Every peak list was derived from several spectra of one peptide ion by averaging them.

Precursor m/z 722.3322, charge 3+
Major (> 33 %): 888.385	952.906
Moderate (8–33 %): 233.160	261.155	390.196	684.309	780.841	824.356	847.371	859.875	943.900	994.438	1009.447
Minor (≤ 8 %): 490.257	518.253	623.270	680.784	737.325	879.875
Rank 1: FLEGASSIDNHFYSSSFEK (prob. 99%)
PTMs: none | Intensity explained: 100% | Cleavages seen: 12 of 18 | Protein: Glucose-6-phosphate isomerase, cytosolic (PHI1, P49105) | Protein positions: 298-316
Explained peaks:
- 684.31: y6
- 847.37: y7
- 994.44: y8
- 623.27: y10(2+)
- 680.78: y11(2+)
- 737.33: y12(2+)
- 780.84: y13(2+)
- 824.36: y14(2+)
- 859.88: y15(2+)
- 888.39: y16(2+)
- 952.91: y17(2+)
- 1009.45: y18(2+)
- 261.16: b2
- 390.20: b3
- 518.25: b5
- 879.88: y16-NH3(2+)
- 943.90: y17-H2O(2+)
- 233.16: a2
- 490.26: a5

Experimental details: Species: Zea mays. The experiment used CID for fragmentation.